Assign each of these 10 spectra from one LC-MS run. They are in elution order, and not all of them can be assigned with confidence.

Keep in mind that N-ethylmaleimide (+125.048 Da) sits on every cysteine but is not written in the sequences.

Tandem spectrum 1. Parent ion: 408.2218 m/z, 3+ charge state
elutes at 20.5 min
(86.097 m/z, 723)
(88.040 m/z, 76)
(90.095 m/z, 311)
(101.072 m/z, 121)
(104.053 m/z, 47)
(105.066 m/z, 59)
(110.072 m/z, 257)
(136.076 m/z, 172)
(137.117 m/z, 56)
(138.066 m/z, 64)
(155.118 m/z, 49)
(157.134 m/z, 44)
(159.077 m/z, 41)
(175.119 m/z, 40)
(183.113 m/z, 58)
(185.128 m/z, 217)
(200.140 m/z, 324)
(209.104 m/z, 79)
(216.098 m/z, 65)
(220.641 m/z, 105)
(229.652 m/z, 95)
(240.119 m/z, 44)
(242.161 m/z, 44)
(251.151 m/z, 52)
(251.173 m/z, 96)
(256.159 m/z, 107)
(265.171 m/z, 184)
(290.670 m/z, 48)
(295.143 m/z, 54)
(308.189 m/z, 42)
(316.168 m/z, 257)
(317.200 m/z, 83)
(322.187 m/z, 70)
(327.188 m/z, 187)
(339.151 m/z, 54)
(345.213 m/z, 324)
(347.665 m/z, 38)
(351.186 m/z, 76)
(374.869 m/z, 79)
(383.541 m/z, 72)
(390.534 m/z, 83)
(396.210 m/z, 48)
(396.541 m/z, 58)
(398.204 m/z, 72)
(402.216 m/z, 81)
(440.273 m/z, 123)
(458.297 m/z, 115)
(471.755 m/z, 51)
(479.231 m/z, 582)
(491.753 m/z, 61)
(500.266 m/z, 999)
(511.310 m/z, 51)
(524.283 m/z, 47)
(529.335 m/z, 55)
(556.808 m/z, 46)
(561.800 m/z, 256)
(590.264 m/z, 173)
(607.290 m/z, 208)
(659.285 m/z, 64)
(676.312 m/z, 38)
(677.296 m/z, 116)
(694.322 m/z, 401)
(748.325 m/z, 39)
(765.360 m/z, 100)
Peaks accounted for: 458.297: y4, 229.652: y4(2+), 529.335: y5, 265.171: y5(2+), 607.290: b5, 694.322: b6, 765.360: b7, 590.264: b5-NH3, 676.312: b6-H2O, 677.296: b6-NH3, 101.072: a1, 402.216: p-H2O(3+), 479.231: int TVMF, 86.097: imm L/I, 104.053: imm M
Top hit: QTVMFSATLPK (prob. 0.45); alternatively none of these (prob. 0.55)

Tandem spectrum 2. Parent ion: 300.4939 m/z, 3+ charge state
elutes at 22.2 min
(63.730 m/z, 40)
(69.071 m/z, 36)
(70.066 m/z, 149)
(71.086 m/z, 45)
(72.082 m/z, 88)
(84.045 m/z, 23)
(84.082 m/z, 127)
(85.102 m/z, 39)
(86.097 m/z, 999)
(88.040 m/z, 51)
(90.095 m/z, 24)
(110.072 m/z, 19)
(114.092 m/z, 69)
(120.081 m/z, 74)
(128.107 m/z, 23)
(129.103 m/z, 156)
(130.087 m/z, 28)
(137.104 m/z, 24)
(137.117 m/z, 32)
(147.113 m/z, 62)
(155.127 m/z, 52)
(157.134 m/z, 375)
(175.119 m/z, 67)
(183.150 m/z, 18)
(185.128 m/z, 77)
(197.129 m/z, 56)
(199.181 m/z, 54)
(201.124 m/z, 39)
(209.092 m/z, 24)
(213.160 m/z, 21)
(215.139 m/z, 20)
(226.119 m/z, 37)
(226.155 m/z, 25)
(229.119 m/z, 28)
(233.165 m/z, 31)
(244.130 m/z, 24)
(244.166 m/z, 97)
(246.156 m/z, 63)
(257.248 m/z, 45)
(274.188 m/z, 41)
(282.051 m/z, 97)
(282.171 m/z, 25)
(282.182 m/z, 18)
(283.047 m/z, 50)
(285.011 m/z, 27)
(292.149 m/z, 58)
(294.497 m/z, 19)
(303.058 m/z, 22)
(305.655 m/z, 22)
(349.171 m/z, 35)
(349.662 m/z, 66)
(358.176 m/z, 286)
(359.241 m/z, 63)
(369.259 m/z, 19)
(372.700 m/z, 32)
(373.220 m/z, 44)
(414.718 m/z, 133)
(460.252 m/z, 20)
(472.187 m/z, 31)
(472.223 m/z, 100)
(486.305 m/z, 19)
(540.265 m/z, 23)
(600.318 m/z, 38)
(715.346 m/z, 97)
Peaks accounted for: 147.113: y1, 244.166: y2, 472.223: y3, 600.318: y4, 715.346: y5, 358.176: y5(2+), 414.718: y6(2+), 185.128: b2, 129.103: y1-H2O, 130.087: y1-NH3, 226.155: y2-H2O, 292.149: y4-NH3(2+), 349.171: y5-H2O(2+), 349.662: y5-NH3(2+), 157.134: a2, 201.124: int ID-CO, 229.119: int ID, 244.130: int DK, 472.187: int DKC, 70.066: imm P, 84.082: imm K-NH3, 86.097: imm L/I, 88.040: imm D
Top hit: AIDKCPK (prob. 0.99)

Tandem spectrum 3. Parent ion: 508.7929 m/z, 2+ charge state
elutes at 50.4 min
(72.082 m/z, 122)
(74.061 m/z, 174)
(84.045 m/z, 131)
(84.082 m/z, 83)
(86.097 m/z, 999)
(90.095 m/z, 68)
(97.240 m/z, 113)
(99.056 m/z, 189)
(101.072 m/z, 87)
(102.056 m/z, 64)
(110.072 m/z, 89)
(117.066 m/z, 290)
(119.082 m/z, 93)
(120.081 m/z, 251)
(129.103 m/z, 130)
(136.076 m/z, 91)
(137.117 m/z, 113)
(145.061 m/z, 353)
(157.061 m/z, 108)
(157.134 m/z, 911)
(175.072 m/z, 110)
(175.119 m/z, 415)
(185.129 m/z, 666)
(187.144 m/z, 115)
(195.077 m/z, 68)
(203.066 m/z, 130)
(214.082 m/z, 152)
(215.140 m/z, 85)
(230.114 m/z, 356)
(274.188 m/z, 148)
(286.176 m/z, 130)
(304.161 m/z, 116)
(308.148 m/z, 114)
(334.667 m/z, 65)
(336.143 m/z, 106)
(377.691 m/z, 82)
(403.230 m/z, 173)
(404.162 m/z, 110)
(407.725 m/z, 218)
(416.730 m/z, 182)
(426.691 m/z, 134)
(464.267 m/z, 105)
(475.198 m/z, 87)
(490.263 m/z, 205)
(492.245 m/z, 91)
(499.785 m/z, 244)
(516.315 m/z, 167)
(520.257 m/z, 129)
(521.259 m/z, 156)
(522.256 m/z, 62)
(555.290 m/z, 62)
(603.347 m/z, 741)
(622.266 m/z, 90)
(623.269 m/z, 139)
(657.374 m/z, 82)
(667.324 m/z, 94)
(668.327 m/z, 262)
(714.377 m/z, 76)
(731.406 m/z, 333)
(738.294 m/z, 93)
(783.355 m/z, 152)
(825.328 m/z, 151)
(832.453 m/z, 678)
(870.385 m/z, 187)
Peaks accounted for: 175.119: y1, 304.161: y2, 403.230: y3, 516.315: y4, 603.347: y5, 731.406: y6, 832.453: y7, 416.730: y7(2+), 185.129: b2, 286.176: b3, 714.377: y6-NH3, 407.725: y7-H2O(2+), 464.267: y8-H2O(2+), 157.134: a2, 499.785: p-H2O(2+), 187.144: int LT-CO, 215.140: int LT, 230.114: int TQ, 72.082: imm V, 74.061: imm T, 84.045: imm E-H2O, 86.097: imm L/I, 101.072: imm Q, 102.056: imm E
Top hit: ALTQSLVER (prob. 0.99)

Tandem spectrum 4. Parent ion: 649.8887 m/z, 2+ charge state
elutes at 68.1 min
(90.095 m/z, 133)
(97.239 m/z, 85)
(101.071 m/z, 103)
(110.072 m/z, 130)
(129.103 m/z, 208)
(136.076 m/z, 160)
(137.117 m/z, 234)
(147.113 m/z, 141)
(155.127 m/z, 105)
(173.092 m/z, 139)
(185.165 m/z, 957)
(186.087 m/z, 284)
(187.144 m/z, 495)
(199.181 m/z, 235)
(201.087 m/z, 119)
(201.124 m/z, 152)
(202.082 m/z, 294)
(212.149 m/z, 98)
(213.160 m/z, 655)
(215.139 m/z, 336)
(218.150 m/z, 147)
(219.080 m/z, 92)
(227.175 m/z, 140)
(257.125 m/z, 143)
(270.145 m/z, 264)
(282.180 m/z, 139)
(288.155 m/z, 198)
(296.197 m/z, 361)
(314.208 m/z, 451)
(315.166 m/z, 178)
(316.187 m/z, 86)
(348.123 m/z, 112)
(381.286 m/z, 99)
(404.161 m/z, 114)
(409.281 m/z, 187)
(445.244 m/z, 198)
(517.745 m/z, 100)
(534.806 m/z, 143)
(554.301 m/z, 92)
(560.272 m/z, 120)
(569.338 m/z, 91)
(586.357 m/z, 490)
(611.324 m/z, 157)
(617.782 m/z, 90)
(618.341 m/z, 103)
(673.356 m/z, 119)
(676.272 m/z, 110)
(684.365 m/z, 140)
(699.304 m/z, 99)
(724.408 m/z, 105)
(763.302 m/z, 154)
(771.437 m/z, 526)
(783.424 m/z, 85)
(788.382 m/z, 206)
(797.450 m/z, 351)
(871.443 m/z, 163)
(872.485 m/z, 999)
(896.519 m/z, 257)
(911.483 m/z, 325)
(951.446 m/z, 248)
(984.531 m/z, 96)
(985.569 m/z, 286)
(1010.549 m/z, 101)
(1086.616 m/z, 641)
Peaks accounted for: 147.113: y1, 218.150: y2, 586.357: y6, 771.437: y8, 872.485: y9, 985.569: y10, 1086.616: y11, 213.160: b2, 314.208: b3, 129.103: y1-H2O, 201.124: y2-NH3, 534.806: y11-H2O(2+), 296.197: b3-H2O, 409.281: b4-H2O, 185.165: a2, 186.087: int GQ, 187.144: int TI-CO, 215.139: int TI, 316.187: int TIT, 101.071: imm Q
Top hit: IVTITGQPSAIAK (prob. 0.99)

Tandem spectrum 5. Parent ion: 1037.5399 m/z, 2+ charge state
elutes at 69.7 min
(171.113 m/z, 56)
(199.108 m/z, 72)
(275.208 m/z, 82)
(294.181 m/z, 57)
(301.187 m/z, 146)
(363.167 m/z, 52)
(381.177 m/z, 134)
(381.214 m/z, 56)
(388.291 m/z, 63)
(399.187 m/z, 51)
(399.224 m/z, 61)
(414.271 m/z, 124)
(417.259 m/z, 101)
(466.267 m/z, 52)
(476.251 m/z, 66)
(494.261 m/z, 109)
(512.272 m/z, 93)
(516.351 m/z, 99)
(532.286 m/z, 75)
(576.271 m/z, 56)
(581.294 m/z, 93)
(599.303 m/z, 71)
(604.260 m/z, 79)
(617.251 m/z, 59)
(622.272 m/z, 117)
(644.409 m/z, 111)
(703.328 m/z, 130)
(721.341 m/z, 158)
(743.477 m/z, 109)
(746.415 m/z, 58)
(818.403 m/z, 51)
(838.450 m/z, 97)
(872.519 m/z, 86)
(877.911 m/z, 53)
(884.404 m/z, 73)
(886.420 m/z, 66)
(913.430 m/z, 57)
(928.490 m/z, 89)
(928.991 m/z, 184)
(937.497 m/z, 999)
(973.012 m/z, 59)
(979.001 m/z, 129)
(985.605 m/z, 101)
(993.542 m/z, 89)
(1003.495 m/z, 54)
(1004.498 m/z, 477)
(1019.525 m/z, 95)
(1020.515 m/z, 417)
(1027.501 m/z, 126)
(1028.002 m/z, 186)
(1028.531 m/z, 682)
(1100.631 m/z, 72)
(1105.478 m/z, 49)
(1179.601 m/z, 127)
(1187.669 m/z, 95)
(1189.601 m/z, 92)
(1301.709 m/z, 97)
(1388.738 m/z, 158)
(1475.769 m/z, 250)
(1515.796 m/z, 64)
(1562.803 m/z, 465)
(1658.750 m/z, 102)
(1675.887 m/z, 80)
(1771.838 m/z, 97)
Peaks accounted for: 275.208: y2, 388.291: y3, 516.351: y4, 644.409: y5, 743.477: y6, 872.519: y7, 985.605: y8, 1100.631: y9, 1187.669: y10, 1301.709: y11, 1388.738: y12, 1475.769: y13, 1562.803: y14, 1675.887: y15, 838.450: y15(2+), 937.497: y17(2+), 973.012: y18(2+), 399.187: b4, 512.272: b5, 599.303: b6, 928.490: y17-H2O(2+), 928.991: y17-NH3(2+), 381.177: b4-H2O, 494.261: b5-H2O, 581.294: b6-H2O, 1028.531: p-H2O(2+), 171.113: int PT-CO, 199.108: int PT, 399.224: int PTLS
Top hit: EAPTLSSSNSDLEVQQLKK (prob. 0.99)

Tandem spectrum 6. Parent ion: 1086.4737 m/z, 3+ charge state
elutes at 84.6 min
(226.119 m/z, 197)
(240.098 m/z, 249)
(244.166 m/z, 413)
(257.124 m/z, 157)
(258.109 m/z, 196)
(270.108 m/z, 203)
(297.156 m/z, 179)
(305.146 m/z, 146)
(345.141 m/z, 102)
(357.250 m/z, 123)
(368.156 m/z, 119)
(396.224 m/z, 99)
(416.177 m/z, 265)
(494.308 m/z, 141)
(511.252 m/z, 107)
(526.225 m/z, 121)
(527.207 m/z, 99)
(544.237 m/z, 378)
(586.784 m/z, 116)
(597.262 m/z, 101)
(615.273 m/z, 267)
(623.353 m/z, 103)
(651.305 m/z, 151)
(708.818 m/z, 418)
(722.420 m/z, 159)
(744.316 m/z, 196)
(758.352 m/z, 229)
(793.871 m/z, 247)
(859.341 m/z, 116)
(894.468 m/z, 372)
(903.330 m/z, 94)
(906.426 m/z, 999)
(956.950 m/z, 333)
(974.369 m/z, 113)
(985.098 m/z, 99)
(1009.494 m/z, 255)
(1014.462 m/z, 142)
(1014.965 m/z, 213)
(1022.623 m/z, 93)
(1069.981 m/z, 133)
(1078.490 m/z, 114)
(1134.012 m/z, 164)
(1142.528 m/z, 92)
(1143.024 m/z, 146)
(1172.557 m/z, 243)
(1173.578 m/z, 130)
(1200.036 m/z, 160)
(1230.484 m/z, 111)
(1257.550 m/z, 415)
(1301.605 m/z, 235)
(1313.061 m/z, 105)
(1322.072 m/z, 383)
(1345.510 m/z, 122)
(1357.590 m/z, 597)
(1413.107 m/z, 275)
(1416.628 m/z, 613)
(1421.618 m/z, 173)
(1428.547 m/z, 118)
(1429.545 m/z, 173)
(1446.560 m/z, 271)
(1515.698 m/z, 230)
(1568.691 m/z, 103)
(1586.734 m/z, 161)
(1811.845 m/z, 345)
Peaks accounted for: 244.166: y2, 357.250: y3, 494.308: y4, 623.353: y5, 722.420: y6, 894.468: y8, 1009.494: y9, 1172.557: y10, 586.784: y10(2+), 1301.605: y11, 651.305: y11(2+), 1416.628: y12, 708.818: y12(2+), 1515.698: y13, 758.352: y13(2+), 1586.734: y14, 793.871: y14(2+), 1811.845: y16, 906.426: y16(2+), 956.950: y17(2+), 1014.462: y18(2+), 1078.490: y19(2+), 1142.528: y20(2+), 1200.036: y21(2+), 1257.550: y22(2+), 1322.072: y23(2+), 1357.590: y24(2+), 1421.618: y25(2+), 416.177: b4, 544.237: b5, 615.273: b6, 744.316: b7, 859.341: b8, 974.369: b9, 1230.484: b11, 1345.510: b12, 1446.560: b13, 1069.981: y19-NH3(2+), 1134.012: y20-NH3(2+), 1313.061: y23-H2O(2+), 1413.107: y25-NH3(2+), 270.108: b3-H2O, 526.225: b5-H2O, 527.207: b5-NH3, 597.262: b6-H2O, 1428.547: b13-H2O, 1429.545: b13-NH3, 226.119: int PQ, 240.098: int EQ-H2O, 257.124: int QQ, 258.109: int EQ, 297.156: int PQA, 345.141: int SEQ, 396.224: int PQAV, 511.252: int PQAVD, 1014.965: y18(2+) isotope, 1143.024: y20(2+) isotope
Top hit: ASEQQAEDDQQDTPQAVDEYDGDVEHLPK (prob. 0.99)

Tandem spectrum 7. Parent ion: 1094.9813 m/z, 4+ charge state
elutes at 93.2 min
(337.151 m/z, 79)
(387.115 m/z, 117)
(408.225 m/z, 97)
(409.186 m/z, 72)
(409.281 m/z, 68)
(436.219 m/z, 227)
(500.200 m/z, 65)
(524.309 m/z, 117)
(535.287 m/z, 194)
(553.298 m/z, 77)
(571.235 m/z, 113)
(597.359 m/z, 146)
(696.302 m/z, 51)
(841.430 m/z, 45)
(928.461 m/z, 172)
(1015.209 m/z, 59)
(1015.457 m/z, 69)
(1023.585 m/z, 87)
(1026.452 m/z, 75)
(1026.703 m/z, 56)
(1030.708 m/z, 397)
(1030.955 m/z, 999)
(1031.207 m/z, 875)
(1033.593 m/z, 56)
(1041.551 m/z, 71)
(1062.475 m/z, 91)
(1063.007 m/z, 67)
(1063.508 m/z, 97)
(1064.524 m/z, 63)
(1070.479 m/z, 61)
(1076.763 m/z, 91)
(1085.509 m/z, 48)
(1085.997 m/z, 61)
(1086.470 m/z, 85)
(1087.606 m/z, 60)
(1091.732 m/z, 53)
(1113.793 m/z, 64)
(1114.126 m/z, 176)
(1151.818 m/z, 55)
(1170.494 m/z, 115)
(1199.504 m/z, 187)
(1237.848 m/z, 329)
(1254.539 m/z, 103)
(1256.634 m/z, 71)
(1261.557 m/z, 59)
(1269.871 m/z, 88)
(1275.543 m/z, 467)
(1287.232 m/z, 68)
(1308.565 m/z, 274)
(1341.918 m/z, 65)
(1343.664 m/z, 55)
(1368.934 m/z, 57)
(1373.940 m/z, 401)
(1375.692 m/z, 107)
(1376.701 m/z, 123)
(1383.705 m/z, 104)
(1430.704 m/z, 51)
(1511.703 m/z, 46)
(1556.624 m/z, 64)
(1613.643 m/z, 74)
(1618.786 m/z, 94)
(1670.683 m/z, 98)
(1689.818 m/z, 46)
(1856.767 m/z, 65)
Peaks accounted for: 409.186: y3, 696.302: y6, 1070.479: y10, 1613.643: y27(2+), 1113.793: y28(3+), 1199.504: y31(3+), 1237.848: y32(3+), 1275.543: y33(3+), 1308.565: y34(3+), 1373.940: y36(3+), 1030.708: y36(4+), 553.298: b5, 1261.557: b33(3+), 337.151: b3-H2O, 436.219: b4-H2O, 535.287: b5-H2O, 409.281: int PVVL, 524.309: int PVVLD, 1030.955: y36(4+) isotope, 1031.207: y36(4+) 2nd isotope, 1114.126: y28(3+) isotope
Top hit: EQPVVLDSGIIDEEEDQEEQEKEEEHQDTTTATADSM[Oxidation]R (prob. 0.90)

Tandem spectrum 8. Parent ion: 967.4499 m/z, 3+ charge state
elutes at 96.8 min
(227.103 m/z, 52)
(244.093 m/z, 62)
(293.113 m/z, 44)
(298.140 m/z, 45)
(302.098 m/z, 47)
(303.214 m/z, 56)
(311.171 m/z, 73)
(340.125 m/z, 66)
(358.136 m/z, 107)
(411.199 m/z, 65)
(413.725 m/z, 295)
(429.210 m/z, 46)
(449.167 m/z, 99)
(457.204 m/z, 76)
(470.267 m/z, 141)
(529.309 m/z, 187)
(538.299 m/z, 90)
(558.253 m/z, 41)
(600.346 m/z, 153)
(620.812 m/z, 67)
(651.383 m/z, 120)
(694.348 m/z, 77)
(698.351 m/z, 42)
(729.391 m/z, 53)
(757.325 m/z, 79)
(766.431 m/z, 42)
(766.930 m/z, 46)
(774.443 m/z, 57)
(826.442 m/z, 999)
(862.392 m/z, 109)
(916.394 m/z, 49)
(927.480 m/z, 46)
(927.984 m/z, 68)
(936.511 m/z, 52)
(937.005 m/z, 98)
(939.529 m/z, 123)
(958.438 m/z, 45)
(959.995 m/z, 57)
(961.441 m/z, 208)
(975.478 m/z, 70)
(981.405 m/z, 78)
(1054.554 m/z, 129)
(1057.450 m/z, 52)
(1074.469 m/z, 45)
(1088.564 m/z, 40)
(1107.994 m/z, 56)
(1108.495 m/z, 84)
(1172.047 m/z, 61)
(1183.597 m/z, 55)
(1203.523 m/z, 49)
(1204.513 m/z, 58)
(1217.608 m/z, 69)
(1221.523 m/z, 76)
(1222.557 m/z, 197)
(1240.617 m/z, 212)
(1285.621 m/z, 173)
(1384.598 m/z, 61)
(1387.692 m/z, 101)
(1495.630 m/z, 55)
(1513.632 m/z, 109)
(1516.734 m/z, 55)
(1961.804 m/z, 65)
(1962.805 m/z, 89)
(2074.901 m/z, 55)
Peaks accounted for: 303.214: y2, 529.309: y4, 600.346: y5, 729.391: y6, 826.442: y7, 413.725: y7(2+), 939.529: y8, 470.267: y8(2+), 1054.554: y9, 1183.597: y10, 1240.617: y11, 620.812: y11(2+), 1387.692: y12, 694.348: y12(2+), 1516.734: y13, 1107.994: y19(2+), 1172.047: y20(2+), 1222.557: y21(2+), 244.093: b2, 358.136: b3, 457.204: b4, 558.253: b5, 916.394: b8, 1074.469: b10, 1384.598: b12, 1513.632: b13, 757.325: b13(2+), 1961.804: b17, 981.405: b17(2+), 2074.901: b18, 340.125: b3-H2O, 1057.450: b10-NH3, 1203.523: b11-H2O, 1204.513: b11-NH3, 1495.630: b13-H2O, 429.210: a4, 961.441: p-H2O(3+), 227.103: int PE, 293.113: int YE, 298.140: int PEA, 302.098: int GED, 449.167: int FGED, 1108.495: y19(2+) isotope, 1962.805: b17 isotope
Top hit: ENNVTKDDGTFYEFGEDIPEAPERK (prob. 0.99)

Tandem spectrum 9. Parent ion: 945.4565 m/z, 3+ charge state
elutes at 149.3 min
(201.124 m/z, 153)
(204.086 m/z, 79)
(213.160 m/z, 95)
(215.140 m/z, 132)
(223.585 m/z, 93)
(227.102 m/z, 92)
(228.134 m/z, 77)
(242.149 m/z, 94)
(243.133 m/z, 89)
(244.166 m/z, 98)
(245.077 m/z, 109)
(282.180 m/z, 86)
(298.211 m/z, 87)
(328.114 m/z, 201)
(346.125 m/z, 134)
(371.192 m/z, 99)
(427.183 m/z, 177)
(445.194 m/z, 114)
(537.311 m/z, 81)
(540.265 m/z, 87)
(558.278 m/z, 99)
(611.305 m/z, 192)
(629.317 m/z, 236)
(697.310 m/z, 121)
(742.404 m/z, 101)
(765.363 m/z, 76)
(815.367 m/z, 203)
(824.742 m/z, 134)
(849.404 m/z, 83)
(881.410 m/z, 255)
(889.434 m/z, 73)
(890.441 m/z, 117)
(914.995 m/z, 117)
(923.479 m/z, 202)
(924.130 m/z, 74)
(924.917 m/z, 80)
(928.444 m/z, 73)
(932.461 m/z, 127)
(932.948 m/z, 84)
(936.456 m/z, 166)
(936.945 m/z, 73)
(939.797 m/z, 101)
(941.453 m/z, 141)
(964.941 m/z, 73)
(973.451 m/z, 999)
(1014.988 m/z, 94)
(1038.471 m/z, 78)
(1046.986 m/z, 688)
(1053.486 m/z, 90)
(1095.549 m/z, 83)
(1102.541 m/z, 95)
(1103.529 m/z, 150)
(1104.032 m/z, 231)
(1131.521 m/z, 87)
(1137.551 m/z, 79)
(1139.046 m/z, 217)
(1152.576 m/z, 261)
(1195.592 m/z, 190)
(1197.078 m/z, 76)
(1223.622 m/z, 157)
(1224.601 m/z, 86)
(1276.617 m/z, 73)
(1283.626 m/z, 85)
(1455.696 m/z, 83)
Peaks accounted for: 1095.549: y9, 1152.576: y10, 1223.622: y11, 881.410: y15(2+), 924.917: y16(2+), 973.451: y17(2+), 1046.986: y18(2+), 1103.529: y19(2+), 1139.046: y20(2+), 1195.592: y21(2+), 245.077: b2, 346.125: b3, 445.194: b4, 558.278: b5, 629.317: b6, 742.404: b7, 201.124: y2-NH3, 941.453: y17-CH4SO(2+), 964.941: y17-NH3(2+), 1014.988: y18-CH4SO(2+), 1038.471: y18-NH3(2+), 328.114: b3-H2O, 427.183: b4-H2O, 540.265: b5-H2O, 611.305: b6-H2O, 1283.626: b12-H2O, 924.130: p-CH4SO(3+), 213.160: int VL, 228.134: int VQ, 298.211: int LAI, 1104.032: y19(2+) isotope
Top hit: EDTVLAIFPSPMM[Oxidation]YAGPTEVQWHAK (prob. 0.50); alternatively EDTVLAIFPSPM[Oxidation]MYAGPTEVQWHAK (prob. 0.45)

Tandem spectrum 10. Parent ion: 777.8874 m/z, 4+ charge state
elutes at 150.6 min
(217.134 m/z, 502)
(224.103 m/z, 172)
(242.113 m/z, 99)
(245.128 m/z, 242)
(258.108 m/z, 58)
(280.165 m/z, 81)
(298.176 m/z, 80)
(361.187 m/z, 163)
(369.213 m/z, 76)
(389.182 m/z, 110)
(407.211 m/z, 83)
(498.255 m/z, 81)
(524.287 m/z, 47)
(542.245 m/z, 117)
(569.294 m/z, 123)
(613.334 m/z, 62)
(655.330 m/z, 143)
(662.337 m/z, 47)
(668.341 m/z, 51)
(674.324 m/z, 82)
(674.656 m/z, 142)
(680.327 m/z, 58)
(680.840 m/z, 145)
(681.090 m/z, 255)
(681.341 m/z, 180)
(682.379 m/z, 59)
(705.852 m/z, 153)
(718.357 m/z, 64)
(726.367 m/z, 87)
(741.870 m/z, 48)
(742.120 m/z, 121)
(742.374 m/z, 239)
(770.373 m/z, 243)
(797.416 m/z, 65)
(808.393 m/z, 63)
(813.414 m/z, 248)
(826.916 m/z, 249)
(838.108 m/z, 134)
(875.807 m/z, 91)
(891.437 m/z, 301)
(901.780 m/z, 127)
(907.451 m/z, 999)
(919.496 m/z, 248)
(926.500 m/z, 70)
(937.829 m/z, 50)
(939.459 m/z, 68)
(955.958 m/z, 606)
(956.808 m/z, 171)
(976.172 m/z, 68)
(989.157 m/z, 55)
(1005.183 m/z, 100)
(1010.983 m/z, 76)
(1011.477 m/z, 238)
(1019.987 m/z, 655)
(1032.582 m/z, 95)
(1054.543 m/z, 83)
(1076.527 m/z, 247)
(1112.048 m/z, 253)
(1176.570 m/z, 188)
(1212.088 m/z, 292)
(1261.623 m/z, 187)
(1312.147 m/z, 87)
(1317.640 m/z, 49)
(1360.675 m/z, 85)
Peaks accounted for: 662.337: y10(2+), 705.852: y11(2+), 770.373: y12(2+), 826.916: y13(2+), 891.437: y14(2+), 955.958: y15(2+), 1019.987: y16(2+), 680.327: y16(3+), 1076.527: y17(2+), 1112.048: y18(2+), 1176.570: y19(2+), 1212.088: y20(2+), 808.393: y20(3+), 1261.623: y21(2+), 1312.147: y22(2+), 1360.675: y23(2+), 907.451: y23(3+), 741.870: y25(4+), 242.113: b3, 389.182: b4, 1010.983: y16-H2O(2+), 1011.477: y16-NH3(2+), 224.103: b3-H2O, 668.341: b7-H2O, 939.459: b10-H2O, 361.187: a4, 217.134: int PF-CO, 245.128: int PF, 258.108: int QE, 280.165: int PTV-H2O, 298.176: int PTV, 369.213: int PTVA, 498.255: int PTVAE, 569.294: int PTVAEA, 613.334: int PFPTVA, 742.120: y25(4+) isotope, 742.374: y25(4+) 2nd isotope
Top hit: GSPFPTVAEAIQEELESYRNSEEEIKR (prob. 0.99)

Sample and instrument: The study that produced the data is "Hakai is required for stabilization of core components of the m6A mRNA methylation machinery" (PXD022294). Origin (species): Drosophila melanogaster. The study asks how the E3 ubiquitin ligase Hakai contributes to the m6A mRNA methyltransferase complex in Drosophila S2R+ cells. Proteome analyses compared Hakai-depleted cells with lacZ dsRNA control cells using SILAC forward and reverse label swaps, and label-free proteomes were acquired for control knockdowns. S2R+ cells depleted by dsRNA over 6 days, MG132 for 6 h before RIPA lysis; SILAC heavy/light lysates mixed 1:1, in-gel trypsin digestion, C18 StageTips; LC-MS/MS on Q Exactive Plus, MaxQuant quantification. Conditions of this sample: strain: S2R+; material: cells; silac mix: Hakai knockdown (heavy) vs lacZ control knockdown (light), forward. Enzyme used for proteolysis: trypsin. How were the spectra acquired? On Q Exactive Plus, using HCD.